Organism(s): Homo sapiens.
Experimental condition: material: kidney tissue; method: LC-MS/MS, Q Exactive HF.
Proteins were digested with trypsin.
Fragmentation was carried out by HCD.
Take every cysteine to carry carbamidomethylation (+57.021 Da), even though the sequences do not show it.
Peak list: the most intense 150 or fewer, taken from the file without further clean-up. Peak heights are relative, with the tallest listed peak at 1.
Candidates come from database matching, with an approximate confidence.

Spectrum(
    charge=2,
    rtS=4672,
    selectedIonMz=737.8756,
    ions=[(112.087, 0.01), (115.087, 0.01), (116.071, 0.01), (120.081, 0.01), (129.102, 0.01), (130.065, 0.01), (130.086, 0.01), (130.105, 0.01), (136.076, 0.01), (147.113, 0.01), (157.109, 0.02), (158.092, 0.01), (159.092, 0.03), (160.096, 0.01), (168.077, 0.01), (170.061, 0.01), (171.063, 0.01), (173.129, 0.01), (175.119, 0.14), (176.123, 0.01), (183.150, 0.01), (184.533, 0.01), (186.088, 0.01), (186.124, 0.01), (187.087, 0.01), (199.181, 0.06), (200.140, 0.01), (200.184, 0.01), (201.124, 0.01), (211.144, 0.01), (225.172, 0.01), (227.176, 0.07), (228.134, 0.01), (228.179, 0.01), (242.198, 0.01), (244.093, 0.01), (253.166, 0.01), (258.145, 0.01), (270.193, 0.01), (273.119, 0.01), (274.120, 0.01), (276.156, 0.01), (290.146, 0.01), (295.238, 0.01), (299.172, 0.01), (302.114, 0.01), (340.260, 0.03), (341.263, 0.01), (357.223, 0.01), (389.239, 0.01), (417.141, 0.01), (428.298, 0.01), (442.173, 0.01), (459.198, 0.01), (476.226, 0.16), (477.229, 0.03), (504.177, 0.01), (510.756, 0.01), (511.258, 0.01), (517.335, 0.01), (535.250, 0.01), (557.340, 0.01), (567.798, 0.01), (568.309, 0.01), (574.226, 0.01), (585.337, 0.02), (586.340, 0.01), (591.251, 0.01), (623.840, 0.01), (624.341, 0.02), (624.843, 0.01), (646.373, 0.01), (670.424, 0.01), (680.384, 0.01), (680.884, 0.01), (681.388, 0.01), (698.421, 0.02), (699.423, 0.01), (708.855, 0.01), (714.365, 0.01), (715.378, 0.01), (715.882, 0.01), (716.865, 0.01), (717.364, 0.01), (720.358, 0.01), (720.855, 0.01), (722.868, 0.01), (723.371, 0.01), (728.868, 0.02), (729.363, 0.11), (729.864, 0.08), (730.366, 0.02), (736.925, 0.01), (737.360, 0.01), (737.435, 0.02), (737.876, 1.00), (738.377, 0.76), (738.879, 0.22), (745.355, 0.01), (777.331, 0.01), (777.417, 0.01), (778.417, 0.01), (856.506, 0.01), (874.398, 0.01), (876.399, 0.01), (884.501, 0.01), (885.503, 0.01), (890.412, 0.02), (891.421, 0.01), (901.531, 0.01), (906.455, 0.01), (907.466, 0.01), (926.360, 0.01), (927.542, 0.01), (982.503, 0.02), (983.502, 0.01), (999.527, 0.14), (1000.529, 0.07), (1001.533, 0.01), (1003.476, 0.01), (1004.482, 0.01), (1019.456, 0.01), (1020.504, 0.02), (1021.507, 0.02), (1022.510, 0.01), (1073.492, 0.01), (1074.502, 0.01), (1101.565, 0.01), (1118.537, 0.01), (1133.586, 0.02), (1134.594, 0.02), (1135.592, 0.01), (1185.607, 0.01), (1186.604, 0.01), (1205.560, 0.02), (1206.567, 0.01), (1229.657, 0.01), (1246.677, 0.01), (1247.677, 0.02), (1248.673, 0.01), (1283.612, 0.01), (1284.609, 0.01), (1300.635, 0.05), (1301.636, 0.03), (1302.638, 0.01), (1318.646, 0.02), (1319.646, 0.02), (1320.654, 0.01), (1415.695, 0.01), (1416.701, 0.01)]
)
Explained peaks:
| m/z | ion |
|---|---|
| 175.119 | y1 +R |
| 290.146 | y2 +D |
| 476.226 | y3 +W |
| 591.251 | y4 +D |
| 777.331 | y5 +W |
| 890.412 | y6 +I |
| 1019.456 | y7 +E |
| 1118.537 | y8 +V |
| 1205.560 | y9 +S |
| 1318.646 | y10 +L |
| 270.193 | b2 +RL |
| 357.223 | b3 +S |
| 585.337 | b5 +VE |
| 698.421 | b6 +I |
| 884.501 | b7 +W |
| 999.527 | b8 +D |
| 1185.607 | b9 +W |
| 1300.635 | b10 +D |
| 157.109 | y1-H2O |
| 158.092 | y1-NH3 |
| 273.119 | y2-NH3 |
| 459.198 | y3-NH3 |
| 574.226 | y4-NH3 |
| 253.166 | b2-NH3 |
| 568.309 | b5-NH3 |
| 982.503 | b8-NH3 |
| 1283.612 | b10-NH3 |
| 242.198 | a2 |
| 557.340 | a5 |
| 670.424 | a6 |
| 856.506 | a7 |
| 728.868 | prec-H2O++ |
| 729.363 | prec-NH3++ |
| 737.876 | prec++ |
| 173.129 | int LS-CO |
| 201.124 | int LS |
| 274.120 | int WD-CO |
| 302.114 | int WD |
| 417.141 | int DWD |
| 112.087 | immonium R-NH3 |
| 159.092 | immonium W |
| 160.096 | immonium W 13C |
| 176.123 | y1 13C |
| 477.229 | y3 13C |
| 586.340 | b5 13C |
| 699.423 | b6 13C |
| 729.864 | prec-NH3++ 13C |
| 730.366 | prec-NH3++ 13C2 |
| 738.377 | prec++ 13C |
| 738.879 | prec++ 13C2 |
| 885.503 | b7 13C |
| 891.421 | y6 13C |
| 983.502 | b8-NH3 13C |
| 1000.529 | b8 13C |
| 1001.533 | b8 13C2 |
| 1186.604 | b9 13C |
| 1206.567 | y9 13C |
| 1284.609 | b10-NH3 13C |
| 1301.636 | b10 13C |
| 1302.638 | b10 13C2 |
| 1319.646 | y10 13C |
| 1320.654 | y10 13C2 |
Peptide: RLSVEIWDWDR
Probability correct: 0.99
Modified residues: none; Elemental formula: C67H99N19O19; Explained intensity: 83%; Backbone bonds with an ion: 10 of 10; Protein's organism: Homo sapiens
Likely also present: ILLLNEMEKLEK, charge 2, m/z 736.92; its peaks: y1 147.113, b2 227.176, y2 276.156, b3 340.260, y3 389.239, y4 517.335, y5 646.373, y6 777.417, y7 906.455, y8 1020.504, y9 1133.586, y10 1246.677